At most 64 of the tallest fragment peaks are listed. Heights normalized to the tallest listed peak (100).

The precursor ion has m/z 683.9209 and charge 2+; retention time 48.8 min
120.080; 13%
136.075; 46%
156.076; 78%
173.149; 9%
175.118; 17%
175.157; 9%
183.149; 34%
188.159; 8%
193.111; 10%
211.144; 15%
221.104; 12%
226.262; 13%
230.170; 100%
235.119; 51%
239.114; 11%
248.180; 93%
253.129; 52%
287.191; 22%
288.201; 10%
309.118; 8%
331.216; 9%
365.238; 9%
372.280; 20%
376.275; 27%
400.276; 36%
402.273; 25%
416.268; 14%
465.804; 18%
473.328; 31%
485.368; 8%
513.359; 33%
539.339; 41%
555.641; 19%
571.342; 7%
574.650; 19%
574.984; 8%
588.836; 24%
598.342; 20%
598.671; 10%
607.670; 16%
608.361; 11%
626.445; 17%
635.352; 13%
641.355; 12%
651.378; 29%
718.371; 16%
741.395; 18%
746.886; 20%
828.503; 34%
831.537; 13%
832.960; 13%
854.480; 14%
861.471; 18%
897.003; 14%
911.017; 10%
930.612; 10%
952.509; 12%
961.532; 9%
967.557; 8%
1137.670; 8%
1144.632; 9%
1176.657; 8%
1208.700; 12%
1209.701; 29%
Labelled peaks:
m/z 136.075: Imm-Y
m/z 230.170: cleaved tag
m/z 287.191: b_1+
m/z 372.280: a_2+
m/z 376.275: y_1+
m/z 400.276: b_2+
m/z 485.368: a_3+
m/z 513.359: b_3+
m/z 539.339: y_2+
m/z 626.445: b_4+
m/z 741.395: y_4+
m/z 828.503: b_6+
m/z 854.480: y_5+
m/z 967.557: y_6+
Match: [TMT6plex]-GLLLSDYK[TMT6plex] [high, 99%]
Elemental formula: C58[13C]8H109N11[15N]2O17
Calculated monoisotopic mass: 1365.8273 Da
Error: -0.1 ppm
Share of listed intensity explained: 31%
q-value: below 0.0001
Organism: Homo sapiens
Order not fixed by the main ion series: S5-D6

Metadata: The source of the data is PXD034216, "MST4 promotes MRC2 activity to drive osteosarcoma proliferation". Sample: Homo sapiens. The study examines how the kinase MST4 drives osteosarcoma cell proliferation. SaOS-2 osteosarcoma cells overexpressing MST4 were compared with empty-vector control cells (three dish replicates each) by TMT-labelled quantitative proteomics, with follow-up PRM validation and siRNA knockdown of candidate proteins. Sample conditions: strain: SaOS-2; material: osteosarcoma cells; tmt mix: MST4 overexpression and empty vector control, three replicates each. Proteins were subjected to digestion with trypsin. The peptide ions were fragmented by HCD; the mass spectrometer was Orbitrap Fusion.